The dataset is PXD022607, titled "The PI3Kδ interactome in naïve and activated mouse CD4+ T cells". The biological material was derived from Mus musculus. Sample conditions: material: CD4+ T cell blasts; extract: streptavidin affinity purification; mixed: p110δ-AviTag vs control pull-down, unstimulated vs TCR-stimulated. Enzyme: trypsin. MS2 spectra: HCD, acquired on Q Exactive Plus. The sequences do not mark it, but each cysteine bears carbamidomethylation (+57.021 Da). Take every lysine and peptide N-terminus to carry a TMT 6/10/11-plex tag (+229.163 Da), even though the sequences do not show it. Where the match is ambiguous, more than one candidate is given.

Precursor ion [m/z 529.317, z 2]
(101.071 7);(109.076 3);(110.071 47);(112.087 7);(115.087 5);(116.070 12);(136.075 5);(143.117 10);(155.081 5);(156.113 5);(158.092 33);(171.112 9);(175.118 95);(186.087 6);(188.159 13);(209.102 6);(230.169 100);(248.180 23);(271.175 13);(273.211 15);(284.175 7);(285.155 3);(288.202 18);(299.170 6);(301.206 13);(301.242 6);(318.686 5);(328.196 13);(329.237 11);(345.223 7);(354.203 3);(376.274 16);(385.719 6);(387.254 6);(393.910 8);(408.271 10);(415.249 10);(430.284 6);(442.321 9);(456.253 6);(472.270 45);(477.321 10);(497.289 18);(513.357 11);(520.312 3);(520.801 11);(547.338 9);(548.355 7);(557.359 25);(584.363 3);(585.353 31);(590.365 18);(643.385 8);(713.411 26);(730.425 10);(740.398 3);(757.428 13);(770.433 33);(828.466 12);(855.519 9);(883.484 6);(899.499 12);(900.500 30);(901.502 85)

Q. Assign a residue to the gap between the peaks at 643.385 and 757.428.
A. That is a gap of 114.043, so it matches asparagine (N) (residue mass 114.043).

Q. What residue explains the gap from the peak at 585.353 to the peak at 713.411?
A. The match is glutamine (Q): gap 128.058, residue mass 128.059.

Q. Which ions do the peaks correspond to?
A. [(175.12, "y1"), (288.20, "y2"), (345.22, "y3"), (643.39, "y6"), (757.43, "y7"), (301.21, "b1"), (415.25, "b2"), (472.27, "b3"), (585.35, "b4"), (713.41, "b5"), (770.43, "b6"), (158.09, "y1-NH3"), (271.18, "y2-NH3"), (328.20, "y3-NH3"), (456.25, "y4-NH3"), (740.40, "y7-NH3"), (273.21, "a1"), (387.25, "a2"), (557.36, "a4"), (520.31, "prec-H2O(2+)"), (520.80, "prec-NH3(2+)"), (285.16, "NGI internal"), (299.17, "GIQ internal"), (101.07, "immonium Q"), (112.09, "immonium R-NH3"), (230.17, "cleaved tag")]

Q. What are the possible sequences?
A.
- ANGIQGLR, 99%

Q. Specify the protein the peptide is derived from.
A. Insulin-degrading enzyme (Ide, Q9JHR7), residues 840 to 847.

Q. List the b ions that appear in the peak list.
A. b1, b2, b3, b4, b5 and b6.

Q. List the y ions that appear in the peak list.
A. y1, y2, y3, y6 and y7.